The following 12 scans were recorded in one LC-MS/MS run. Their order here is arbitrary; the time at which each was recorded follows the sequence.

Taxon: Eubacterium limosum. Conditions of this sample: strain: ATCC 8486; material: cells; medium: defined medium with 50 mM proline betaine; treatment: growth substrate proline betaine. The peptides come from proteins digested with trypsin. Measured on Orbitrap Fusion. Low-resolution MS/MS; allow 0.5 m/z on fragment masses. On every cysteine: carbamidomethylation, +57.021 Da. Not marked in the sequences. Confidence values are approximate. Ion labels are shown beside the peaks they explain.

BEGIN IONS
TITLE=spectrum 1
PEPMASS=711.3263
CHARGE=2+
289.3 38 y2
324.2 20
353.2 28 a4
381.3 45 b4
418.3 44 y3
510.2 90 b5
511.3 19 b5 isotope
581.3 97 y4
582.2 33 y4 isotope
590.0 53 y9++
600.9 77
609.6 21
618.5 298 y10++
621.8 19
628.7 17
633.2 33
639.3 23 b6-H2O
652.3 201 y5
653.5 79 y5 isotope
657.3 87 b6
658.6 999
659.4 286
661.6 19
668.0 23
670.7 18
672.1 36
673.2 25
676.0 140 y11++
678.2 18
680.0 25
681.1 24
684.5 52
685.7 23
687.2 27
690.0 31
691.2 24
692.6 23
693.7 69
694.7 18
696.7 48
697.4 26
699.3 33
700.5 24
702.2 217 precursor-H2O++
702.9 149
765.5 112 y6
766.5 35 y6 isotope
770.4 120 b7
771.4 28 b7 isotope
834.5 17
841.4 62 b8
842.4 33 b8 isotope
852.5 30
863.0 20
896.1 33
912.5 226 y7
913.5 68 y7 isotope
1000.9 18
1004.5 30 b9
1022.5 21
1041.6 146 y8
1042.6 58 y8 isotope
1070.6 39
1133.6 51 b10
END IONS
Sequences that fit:
  ADGHEFIAYENR (prob. 99%)
RT: 22.5 min

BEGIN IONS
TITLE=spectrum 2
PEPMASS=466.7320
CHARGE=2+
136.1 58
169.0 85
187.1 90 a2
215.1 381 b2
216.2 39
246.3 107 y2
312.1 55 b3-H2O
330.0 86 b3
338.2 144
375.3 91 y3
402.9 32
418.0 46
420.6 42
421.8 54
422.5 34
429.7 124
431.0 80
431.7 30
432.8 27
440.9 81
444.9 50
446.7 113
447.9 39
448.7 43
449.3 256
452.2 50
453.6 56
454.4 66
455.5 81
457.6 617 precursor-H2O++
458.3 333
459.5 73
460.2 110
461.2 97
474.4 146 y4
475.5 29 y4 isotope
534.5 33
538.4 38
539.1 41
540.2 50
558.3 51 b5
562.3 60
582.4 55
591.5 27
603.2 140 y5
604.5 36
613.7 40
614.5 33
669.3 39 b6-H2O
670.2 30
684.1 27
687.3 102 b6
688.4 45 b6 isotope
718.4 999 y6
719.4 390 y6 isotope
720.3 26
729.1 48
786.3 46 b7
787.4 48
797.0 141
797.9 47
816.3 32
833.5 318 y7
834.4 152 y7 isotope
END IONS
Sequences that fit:
  VDDEVEVK (prob. 99%)
RT: 19.7 min

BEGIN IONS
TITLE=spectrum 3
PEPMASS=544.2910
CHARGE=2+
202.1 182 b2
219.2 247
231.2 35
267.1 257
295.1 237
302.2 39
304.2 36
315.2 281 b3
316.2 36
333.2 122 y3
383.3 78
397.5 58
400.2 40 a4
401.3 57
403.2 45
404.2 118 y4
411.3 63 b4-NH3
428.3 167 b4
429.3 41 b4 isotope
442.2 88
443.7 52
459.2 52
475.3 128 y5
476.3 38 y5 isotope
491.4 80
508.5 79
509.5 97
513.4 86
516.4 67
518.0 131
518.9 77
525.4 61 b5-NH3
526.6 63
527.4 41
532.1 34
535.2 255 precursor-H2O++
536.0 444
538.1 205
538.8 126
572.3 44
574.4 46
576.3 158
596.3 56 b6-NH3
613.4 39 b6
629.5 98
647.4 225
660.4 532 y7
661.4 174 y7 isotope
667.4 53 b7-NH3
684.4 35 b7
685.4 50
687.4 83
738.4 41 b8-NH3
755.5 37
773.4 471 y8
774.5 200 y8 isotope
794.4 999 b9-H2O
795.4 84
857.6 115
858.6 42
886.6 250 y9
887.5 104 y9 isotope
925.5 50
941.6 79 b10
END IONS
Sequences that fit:
  SNLLNAAAGEK (prob. 99%)
RT: 22.0 min

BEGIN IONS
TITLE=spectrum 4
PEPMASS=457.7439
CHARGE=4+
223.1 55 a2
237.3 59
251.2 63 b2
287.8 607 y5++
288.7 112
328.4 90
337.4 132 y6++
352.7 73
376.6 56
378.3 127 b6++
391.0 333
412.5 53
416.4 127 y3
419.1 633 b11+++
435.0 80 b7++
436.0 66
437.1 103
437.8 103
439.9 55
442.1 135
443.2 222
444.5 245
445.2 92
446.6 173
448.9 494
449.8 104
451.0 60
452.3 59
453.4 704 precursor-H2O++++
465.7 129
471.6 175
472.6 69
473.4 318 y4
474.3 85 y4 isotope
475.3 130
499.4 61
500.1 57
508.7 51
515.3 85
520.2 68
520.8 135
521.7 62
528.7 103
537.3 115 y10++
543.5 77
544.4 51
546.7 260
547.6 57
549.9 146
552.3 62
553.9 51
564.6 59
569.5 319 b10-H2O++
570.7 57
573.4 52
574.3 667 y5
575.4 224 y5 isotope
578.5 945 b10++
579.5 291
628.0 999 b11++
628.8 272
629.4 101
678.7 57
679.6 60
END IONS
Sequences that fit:
  YSHVMHITSVVTGQLR (prob. 99%)
RT: 25.7 min

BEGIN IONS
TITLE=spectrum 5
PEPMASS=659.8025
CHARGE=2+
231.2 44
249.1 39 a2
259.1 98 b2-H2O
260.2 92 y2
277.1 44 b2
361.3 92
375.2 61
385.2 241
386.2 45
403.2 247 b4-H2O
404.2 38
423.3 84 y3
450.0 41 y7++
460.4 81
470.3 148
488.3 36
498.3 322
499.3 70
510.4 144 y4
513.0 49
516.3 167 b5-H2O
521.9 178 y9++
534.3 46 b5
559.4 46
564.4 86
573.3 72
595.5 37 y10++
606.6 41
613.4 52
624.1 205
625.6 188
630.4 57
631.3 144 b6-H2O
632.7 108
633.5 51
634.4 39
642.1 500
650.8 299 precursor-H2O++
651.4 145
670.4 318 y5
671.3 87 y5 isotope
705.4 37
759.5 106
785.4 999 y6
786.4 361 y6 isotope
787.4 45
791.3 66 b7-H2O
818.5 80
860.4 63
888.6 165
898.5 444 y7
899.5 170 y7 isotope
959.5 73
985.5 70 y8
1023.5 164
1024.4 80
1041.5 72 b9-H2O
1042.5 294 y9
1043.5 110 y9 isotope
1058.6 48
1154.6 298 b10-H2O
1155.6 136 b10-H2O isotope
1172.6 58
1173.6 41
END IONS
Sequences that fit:
  EFGSLDCSYIK (prob. 99%)
RT: 27.7 min

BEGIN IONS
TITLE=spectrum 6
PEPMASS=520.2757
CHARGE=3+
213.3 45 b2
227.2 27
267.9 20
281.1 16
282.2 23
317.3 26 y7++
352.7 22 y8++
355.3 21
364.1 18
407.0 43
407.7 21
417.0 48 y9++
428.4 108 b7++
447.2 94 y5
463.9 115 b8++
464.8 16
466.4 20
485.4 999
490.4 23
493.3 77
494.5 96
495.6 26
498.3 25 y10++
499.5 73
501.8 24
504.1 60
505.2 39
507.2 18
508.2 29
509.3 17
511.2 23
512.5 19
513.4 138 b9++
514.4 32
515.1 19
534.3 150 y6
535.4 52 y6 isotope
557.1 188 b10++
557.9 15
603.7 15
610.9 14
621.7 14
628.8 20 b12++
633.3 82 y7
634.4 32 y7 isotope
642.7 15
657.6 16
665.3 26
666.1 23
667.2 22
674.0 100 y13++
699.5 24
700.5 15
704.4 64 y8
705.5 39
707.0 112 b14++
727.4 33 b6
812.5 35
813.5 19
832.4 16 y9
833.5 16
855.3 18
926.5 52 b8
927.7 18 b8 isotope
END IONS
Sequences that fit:
  IVYSTYQAVSGSGVK (prob. 99%)
RT: 24.7 min

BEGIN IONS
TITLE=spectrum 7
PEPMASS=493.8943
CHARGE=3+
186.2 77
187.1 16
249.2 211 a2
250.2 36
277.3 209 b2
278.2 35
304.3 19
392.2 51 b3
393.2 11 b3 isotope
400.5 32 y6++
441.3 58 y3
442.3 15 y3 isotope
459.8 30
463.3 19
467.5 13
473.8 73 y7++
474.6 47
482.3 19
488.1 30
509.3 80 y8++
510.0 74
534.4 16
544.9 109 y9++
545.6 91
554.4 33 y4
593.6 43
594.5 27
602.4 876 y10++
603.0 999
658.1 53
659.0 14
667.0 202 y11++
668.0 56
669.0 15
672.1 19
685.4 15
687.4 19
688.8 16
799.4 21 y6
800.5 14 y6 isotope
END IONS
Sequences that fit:
  FEDAAFNMIHER (prob. 99%)
RT: 26.9 min

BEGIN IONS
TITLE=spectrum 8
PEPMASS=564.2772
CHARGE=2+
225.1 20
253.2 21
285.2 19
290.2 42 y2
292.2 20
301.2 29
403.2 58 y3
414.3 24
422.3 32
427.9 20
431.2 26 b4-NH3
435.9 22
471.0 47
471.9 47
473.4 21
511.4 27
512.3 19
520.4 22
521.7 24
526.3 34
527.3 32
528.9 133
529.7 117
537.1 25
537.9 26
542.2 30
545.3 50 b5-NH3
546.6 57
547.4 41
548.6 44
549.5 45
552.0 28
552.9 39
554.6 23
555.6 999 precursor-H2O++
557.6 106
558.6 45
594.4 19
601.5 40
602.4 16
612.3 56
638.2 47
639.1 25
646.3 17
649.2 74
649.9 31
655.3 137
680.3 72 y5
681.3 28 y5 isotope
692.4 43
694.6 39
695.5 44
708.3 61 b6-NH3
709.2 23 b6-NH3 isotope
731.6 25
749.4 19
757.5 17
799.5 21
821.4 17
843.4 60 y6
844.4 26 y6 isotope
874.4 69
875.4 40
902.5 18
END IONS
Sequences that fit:
  QGVYNYIDR (prob. 98%)
RT: 24.4 min

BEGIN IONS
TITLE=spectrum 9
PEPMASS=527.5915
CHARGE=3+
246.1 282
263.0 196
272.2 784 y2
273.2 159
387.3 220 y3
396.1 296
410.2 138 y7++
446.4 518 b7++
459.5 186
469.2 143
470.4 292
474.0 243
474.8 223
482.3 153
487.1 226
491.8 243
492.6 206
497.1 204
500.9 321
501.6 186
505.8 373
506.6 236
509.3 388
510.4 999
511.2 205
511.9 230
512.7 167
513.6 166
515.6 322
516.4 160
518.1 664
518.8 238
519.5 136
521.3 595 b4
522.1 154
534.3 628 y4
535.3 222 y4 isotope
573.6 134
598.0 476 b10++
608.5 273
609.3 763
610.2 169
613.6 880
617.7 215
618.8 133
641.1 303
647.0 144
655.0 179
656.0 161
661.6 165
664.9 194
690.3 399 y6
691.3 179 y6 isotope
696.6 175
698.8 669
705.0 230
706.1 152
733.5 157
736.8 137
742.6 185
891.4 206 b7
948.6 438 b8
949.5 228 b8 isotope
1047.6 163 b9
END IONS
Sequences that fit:
  VEYEQLEGVFDPR (prob. 99%)
RT: 32.3 min

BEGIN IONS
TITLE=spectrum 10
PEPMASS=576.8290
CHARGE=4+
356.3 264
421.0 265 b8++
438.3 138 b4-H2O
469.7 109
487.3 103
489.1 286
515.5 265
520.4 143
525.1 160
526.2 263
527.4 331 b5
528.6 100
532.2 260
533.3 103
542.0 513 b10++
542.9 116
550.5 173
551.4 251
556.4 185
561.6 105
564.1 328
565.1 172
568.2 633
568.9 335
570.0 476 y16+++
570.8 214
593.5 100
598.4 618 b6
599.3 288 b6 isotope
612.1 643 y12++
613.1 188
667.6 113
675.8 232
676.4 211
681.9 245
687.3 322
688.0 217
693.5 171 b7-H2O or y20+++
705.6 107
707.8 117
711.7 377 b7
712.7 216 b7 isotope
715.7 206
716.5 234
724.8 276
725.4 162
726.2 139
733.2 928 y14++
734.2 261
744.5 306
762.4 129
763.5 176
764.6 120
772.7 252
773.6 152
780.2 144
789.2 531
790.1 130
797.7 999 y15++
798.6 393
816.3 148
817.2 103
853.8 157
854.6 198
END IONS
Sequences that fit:
  KVIDAALENQAAIDALIASHLK (prob. 99%)
RT: 33.9 min

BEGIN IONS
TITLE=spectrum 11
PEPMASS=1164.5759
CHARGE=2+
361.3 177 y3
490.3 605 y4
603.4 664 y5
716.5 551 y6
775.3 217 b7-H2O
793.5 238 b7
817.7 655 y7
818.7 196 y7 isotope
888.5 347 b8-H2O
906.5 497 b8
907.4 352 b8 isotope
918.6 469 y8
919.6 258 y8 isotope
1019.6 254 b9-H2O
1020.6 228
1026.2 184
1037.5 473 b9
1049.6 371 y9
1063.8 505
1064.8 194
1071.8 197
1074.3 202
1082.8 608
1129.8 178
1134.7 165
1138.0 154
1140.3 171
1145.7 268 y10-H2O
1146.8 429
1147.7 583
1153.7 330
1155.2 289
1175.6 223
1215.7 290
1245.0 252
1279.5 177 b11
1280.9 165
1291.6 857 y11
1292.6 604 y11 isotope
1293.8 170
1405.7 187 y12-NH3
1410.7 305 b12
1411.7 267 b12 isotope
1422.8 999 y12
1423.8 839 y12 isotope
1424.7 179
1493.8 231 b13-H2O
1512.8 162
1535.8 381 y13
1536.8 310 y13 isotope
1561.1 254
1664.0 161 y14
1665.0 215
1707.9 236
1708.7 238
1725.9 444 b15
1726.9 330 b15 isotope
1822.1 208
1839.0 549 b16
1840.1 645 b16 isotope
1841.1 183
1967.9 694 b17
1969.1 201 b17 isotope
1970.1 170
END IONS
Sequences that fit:
  ASFTEEQLMQNMTTLLETIK (prob. 99%)
RT: 43.3 min

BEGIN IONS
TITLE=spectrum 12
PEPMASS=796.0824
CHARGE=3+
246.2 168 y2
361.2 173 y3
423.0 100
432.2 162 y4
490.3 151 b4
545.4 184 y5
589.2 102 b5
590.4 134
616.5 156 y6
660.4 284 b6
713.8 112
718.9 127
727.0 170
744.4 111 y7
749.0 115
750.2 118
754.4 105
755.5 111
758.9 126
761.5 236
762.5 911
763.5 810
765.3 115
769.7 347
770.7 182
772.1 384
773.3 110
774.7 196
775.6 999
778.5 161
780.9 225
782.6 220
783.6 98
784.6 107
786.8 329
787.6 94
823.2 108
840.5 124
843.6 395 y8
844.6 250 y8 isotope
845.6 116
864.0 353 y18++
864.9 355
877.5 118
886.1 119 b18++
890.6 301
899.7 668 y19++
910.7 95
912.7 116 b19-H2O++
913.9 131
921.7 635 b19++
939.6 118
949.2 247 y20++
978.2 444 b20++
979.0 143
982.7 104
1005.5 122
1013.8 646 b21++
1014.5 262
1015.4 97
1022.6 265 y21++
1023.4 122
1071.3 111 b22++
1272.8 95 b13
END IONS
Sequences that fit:
  DNIFVAGDAQLGAATVVQAIADAR (prob. 99%)
RT: 41.8 min